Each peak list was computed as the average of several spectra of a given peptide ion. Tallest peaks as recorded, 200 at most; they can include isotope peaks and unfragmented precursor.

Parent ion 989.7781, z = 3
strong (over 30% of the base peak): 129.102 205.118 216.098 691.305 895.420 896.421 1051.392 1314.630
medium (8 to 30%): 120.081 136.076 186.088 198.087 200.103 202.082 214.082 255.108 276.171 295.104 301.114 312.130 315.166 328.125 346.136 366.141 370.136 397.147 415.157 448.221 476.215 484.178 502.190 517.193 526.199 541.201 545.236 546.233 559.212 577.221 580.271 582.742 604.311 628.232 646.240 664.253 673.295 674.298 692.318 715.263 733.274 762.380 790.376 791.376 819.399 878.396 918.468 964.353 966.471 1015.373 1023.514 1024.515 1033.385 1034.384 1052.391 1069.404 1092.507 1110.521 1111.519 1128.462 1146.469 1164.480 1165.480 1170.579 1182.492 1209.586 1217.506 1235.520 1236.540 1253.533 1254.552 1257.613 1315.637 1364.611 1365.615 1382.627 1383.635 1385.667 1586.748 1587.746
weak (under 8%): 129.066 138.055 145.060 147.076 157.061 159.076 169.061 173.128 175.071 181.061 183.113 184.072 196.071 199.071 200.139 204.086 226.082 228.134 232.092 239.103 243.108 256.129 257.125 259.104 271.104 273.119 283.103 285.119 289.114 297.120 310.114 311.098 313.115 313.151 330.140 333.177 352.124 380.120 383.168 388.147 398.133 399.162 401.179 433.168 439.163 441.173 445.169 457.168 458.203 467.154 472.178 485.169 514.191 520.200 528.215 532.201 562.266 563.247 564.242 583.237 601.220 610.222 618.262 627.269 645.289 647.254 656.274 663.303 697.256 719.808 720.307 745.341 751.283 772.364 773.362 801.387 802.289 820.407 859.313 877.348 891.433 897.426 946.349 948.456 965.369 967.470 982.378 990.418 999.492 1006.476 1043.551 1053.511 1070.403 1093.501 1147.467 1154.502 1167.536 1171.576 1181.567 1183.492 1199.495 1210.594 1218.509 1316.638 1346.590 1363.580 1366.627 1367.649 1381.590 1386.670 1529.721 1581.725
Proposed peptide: SSGGGSSGSSSGSSIAQGGSAGSFKPGTGYSQVS
Reliability: very high
Mods: none | Molecular formula: C119H187N37O52 | Bond coverage: 23 of 33 | Source protein: Corneodesmosin (CDSN, Q15517) | Location: 83-116
Identified fragments: 205.118 (y2+) | 333.177 (y3+) | 895.420 (y9+) | 1023.514 (y10+) | 1170.579 (y11+) | 1257.613 (y12+) | 1314.630 (y13+) | 1385.667 (y14+) | 1529.721 (y16+) | 1586.748 (y17+) | 175.071 (b2+) | 232.092 (b3+) | 289.114 (b4+) | 346.136 (b5+) | 433.168 (b6+) | 520.200 (b7+) | 577.221 (b8+) | 664.253 (b9+) | 751.283 (b10+) | 982.378 (b13+) | 1069.404 (b14+) | 1182.492 (b15+) | 1253.533 (b16+) | 1381.590 (b17+) | 315.166 (y3-H2O+) | 878.396 (y9-NH3+) | 1006.476 (y10-NH3+) | 1367.649 (y14-H2O+) | 157.061 (b2-H2O+) | 214.082 (b3-H2O+) | 271.104 (b4-H2O+) | 328.125 (b5-H2O+) | 415.157 (b6-H2O+) | 502.190 (b7-H2O+) | 559.212 (b8-H2O+) | 646.240 (b9-H2O+) | 733.274 (b10-H2O+) | 964.353 (b13-H2O+) | 1051.392 (b14-H2O+) | 1235.520 (b16-H2O+) | 1363.580 (b17-H2O+) | 147.076 (a2+) | 1154.502 (a15+) | 129.066 (int. AG) | 145.060 (int. SG) | 159.076 (int. SA) | 184.072 (int. SGG-H2O) | 186.088 (int. QG) | 198.087 (int. SQ-H2O) | 200.103 (int. AQ) | 200.139 (int. QV-CO) | 202.082 (int. SGG) | 216.098 (int. SQ) | 228.134 (int. QV) | 243.108 (int. QGG) | 256.129 (int. PGT) | 257.125 (int. AQG) | 259.104 (int. SGGG) | 273.119 (int. GGSA) | 276.171 (int. FK) | 313.151 (int. PGTG) | 330.140 (int. QGGS) | 476.215 (int. PGTGY) | 563.247 (int. PGTGYS) | 120.081 (immonium F) | 136.076 (immonium Y) | 647.254 (b9-H2O+ isotope) | 896.421 (y9+ isotope) | 897.426 (y9+ 2nd isotope) | 965.369 (b13-H2O+ isotope) | 1024.515 (y10+ isotope) | 1052.391 (b14-H2O+ isotope) | 1070.403 (b14+ isotope) | 1171.576 (y11+ isotope) | 1183.492 (b15+ isotope) | 1236.540 (b16-H2O+ isotope) | 1254.552 (b16+ isotope) | 1315.637 (y13+ isotope) | 1316.638 (y13+ 2nd isotope) | 1386.670 (y14+ isotope) | 1587.746 (y17+ isotope)

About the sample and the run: The sample was sourced from Homo sapiens. MS2 fragmentation method: HCD.